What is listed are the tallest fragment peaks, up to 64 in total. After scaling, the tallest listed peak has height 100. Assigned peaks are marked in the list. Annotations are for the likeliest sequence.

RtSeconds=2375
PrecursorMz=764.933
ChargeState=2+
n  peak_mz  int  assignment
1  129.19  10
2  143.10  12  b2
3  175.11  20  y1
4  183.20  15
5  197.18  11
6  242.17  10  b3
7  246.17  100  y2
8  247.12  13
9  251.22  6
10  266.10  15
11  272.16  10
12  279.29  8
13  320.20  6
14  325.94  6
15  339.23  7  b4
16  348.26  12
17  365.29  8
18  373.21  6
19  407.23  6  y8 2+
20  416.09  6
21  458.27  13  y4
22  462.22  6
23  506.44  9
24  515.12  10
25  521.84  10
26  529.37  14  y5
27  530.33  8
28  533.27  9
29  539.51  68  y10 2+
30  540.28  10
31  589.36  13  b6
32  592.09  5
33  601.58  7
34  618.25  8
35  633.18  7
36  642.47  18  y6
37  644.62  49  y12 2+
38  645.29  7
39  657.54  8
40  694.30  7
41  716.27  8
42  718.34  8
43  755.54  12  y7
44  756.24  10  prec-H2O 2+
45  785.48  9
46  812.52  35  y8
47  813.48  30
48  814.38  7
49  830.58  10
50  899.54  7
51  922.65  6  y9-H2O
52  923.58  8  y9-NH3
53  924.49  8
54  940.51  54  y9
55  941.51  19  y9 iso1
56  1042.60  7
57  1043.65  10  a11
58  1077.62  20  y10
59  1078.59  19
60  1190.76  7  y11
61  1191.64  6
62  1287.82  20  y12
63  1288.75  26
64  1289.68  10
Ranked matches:
1. AAVPIHQGIIAPDAR | 99%
Formula: C68H113N21O19 | Measured neutral mass: 1527.851 Da | Stretches of unproven order: P12-D13

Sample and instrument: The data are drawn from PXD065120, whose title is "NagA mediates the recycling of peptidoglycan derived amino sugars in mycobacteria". The sample was sourced from Mycolicibacterium smegmatis. Recorded for this sample: material: whole cells; medium: Middlebrook 7H9; time: mid-exponential phase (OD600 0.8); genotype: nagA deletion mutant. Digestion of the proteins employed trypsin. Source instrument: Orbitrap Fusion. Low-resolution MS/MS; allow 0.5 m/z on fragment masses.